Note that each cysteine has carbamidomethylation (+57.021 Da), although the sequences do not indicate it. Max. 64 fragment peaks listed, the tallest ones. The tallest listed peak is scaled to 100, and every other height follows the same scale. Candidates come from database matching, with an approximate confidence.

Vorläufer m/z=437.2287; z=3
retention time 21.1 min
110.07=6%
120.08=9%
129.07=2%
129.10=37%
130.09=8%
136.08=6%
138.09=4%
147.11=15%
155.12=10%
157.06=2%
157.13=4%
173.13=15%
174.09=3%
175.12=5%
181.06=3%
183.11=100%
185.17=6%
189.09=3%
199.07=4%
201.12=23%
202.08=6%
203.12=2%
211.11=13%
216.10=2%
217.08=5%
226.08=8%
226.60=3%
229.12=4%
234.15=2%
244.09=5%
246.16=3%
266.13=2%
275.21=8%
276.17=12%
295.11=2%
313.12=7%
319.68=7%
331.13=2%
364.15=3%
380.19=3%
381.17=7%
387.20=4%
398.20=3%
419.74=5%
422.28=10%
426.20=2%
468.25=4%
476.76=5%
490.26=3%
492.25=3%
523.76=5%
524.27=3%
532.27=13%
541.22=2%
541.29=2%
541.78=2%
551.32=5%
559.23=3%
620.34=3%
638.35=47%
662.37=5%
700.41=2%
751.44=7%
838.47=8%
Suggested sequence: EVENSISEFKK - 0.99
Mods: none
Monoisotopic mass: 1308.6561 Da
Precursor mass error: +6.2 ppm
Matched intensity: 48%
Bond coverage: 9 of 10
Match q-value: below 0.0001
Observed mass: 1308.664 Da
Residues whose order the peaks leave open: E1-V2
Marked peaks: [(638.35, "y5"), (129.10, "y1-H2O"), (201.12, "a2"), (147.11, "y1"), (211.11, "b2-H2O"), (532.27, "y9-H2O²⁺"), (422.28, "y3"), (120.08, "F immonium"), (130.09, "y1-NH3"), (838.47, "y7"), (275.21, "y2"), (319.68, "y5²⁺"), (313.12, "internal-ENS-H2O"), (751.44, "y6"), (476.76, "y8²⁺"), (551.32, "y4"), (419.74, "y7²⁺"), (468.25, "y8-NH3²⁺"), (229.12, "b2"), (364.15, "internal-SEF"), (559.23, "b5"), (620.34, "y5-H2O"), (492.25, "internal-SEFK"), (331.13, "internal-ENS")]

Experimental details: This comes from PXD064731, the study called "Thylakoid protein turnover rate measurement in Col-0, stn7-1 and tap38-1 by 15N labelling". The specimen is from Arabidopsis thaliana. Protease used: trypsin. Spectra from Orbitrap Exploris 240, fragmentation method HCD.